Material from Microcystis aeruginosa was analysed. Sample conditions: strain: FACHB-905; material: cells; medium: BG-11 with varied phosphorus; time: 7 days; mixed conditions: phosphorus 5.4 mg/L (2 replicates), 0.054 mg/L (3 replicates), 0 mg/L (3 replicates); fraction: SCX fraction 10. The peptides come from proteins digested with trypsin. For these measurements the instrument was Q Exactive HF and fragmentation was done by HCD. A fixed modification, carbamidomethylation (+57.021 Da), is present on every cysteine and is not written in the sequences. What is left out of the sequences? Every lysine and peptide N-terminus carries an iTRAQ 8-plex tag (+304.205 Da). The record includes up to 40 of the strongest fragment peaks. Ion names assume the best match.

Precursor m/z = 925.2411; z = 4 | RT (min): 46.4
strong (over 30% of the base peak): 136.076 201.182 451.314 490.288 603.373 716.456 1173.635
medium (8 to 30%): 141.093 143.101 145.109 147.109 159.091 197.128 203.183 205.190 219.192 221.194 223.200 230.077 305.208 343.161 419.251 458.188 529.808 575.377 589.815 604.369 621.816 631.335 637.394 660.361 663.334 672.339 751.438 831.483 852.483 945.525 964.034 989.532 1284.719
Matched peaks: y1+ at 451.314 | y2+ at 637.394 | y3+ at 751.438 | y4+ at 852.483 | y11++ at 964.034 | b1+ at 419.251 | b2+ at 490.288 | b3+ at 603.373 | b4+ at 716.456 | b5+ at 831.483 | b6+ at 945.525 | b8+ at 1173.635 | a3+ at 575.377 | int(DN) at 230.077 | int(IDN) at 343.161 | int(DNLD) at 458.188 | imm(Y) at 136.076 | imm(W) at 159.091 | intact tag at 305.208
Likeliest peptide: NAIIDNLDYAFTN[Deamidated]GIDKDEITNWK selected as M+1
Conf.: 85%
Alternatives: NAIIDNLDYAFTNGIDKDEITNWK selected as M+2 (confidence 5%)
Elemental formula: C145[13C]21H258N39[15N]3O52
Share of listed intensity explained: 63%
Observed mass: 3696.935 Da (M+1 peak)
Residues the ladder does not order: L7-D8, Y9-N13, G14-I20